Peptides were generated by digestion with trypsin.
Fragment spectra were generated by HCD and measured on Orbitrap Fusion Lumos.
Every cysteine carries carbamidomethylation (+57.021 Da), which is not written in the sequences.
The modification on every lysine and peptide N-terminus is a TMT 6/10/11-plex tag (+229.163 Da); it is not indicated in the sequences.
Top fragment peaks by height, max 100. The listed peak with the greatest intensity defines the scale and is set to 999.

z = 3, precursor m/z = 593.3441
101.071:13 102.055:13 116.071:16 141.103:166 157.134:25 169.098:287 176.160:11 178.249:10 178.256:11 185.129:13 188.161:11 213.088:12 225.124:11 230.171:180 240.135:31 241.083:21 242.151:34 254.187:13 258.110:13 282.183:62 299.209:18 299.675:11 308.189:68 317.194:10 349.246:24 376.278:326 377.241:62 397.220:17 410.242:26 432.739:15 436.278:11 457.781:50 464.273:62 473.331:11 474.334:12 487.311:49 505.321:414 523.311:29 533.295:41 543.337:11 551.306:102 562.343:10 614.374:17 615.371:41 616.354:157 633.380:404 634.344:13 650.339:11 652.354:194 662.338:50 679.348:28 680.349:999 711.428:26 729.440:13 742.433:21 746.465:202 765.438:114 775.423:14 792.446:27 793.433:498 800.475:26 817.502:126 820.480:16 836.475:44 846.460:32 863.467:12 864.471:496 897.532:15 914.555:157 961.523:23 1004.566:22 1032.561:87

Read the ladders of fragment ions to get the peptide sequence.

The precursor appears at m/z 593.3441 with charge 3+; its neutral mass is 1777.010 Da.

Take water plus a proton (19.018) as the start and read the y series from the C-terminus:
y1 376.278: +357.260 = K(+229.16)
y2 505.321: +129.043 = perhaps E
y3 633.380: +128.059 = Q
y4 746.465: +113.085 = L/I
y5 817.502: +71.037 = A
y6 914.555: +97.053 = P
Last y ion to whole peptide (MH+): 863.46 = an unassigned stretch

The b ions, taken from the N-terminus, build up from a proton (1.007):
b1 377.241: +376.234 = F with the terminal +229.16
b2 464.273: +87.032 = S
b3 551.306: +87.033 = S
b4 680.349: +129.043 = E
b5 793.433: +113.084 = L/I
b6 864.471: +71.038 = A
b7 961.523: +97.052 = P
b8 1032.561: +71.038 = A

From these steps alone: FSSELAPALQ{129.043}K. L = Leu or Ile.

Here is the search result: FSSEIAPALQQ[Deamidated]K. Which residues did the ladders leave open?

- Q[Deamidated]: calculated 129.043, observed 129.043
Whole peptide: calculated 1777.003 Da, measured 1777.010.

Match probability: 99%
Identified fragments: 376.278 is y1; 505.321 is y2; 633.380 is y3; 317.194 is y3 2+; 746.465 is y4; 817.502 is y5; 914.555 is y6; 457.781 is y6 2+; 377.241 is b1; 464.273 is b2; 551.306 is b3; 680.349 is b4; 793.433 is b5; 864.471 is b6; 961.523 is b7; 1032.561 is b8; 487.311 is y2-H2O; 615.371 is y3-H2O; 616.354 is y3-NH3; 729.440 is y4-NH3; 800.475 is y5-NH3; 897.532 is y6-NH3; 533.295 is b3-H2O; 662.338 is b4-H2O; 775.423 is b5-H2O; 846.460 is b6-H2O; 349.246 is a1; 436.278 is a2; 523.311 is a3; 652.354 is a4; 765.438 is a5; 836.475 is a6; 1004.566 is a8; 141.103 is int(AP-CO); 157.134 is int(IA-CO); 169.098 is int(AP); 185.129 is int(IA); 240.135 is int(APA); 242.151 is int(LQ); 258.110 is int(QQ[Deamidated]); 282.183 is int(IAP); 410.242 is int(PALQ); 101.071 is Imm-Q; 102.055 is Imm-E; 230.171 is whole tag